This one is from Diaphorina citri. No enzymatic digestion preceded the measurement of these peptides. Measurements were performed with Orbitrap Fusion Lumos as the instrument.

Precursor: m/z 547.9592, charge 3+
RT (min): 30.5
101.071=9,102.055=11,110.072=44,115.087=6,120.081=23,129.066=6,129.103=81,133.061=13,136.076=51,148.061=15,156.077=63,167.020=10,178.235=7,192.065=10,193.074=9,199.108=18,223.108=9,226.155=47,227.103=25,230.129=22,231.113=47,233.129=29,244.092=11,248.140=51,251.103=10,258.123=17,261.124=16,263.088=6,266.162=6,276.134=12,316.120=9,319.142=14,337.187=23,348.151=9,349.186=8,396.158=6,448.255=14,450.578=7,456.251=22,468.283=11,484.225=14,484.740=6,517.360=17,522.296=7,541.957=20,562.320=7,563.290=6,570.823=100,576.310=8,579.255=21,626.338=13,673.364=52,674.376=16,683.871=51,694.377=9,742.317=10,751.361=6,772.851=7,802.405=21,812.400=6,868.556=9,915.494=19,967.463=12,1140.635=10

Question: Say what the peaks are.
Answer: 349.186: y3, 448.255: y4, 576.310: y5, 673.364: y6, 337.187: y6^2+, 802.405: y7, 915.494: y8, 522.296: y9^2+, 1140.635: y10, 570.823: y10^2+, 683.871: y12^2+, 456.251: y12^3+, 276.134: b2, 562.320: y10-NH3^2+, 626.338: y11-H2O^2+, 258.123: b2-H2O, 484.225: b4-H2O, 101.071: a1, 248.140: a2, 541.957: precursor-H2O^3+, 468.283: int. EPKI, 694.377: int. PEPKIE, 102.055: Imm-E, 120.081: Imm-F

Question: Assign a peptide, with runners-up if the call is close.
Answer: QFPEPKIEPQVSRS
Certainty: 99%
Close rivals: none found